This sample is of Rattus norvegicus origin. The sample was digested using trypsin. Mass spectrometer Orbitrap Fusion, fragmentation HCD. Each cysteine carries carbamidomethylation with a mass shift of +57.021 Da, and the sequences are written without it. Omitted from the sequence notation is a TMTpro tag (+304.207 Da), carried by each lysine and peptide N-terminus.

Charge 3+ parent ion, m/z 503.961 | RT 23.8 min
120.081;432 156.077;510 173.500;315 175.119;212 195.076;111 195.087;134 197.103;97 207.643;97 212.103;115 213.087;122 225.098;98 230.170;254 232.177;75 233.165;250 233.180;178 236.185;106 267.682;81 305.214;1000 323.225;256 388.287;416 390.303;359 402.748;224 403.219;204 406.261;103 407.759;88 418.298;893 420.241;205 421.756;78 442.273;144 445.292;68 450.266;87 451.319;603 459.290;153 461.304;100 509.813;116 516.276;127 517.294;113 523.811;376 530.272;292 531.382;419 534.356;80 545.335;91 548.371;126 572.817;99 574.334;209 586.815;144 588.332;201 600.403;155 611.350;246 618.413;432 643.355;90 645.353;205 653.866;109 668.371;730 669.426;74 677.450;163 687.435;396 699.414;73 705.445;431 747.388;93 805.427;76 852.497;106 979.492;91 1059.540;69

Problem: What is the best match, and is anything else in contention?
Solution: {"IISSHGCK": "99%"}

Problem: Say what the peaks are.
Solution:
mz,ion
305.21,tag ion
418.30,b1
668.37,y3
451.32,y1
618.41,b3
705.45,b4
531.38,b2
687.44,b4-H2O
390.30,a1
611.35,y2
403.22,y4^2
677.45,a4
600.40,b3-H2O
979.49,y6
450.27,b6^2
421.76,b5^2
805.43,y4

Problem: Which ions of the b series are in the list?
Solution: b1, b2, b3, b4, b5 and b6.

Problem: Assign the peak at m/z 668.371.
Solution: For m/z 668.371, the assignment is y3: the last 3 residues (GCK), charge 1+.

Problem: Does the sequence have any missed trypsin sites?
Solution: None present.

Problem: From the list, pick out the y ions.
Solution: y1, y2, y3, y4 and y6.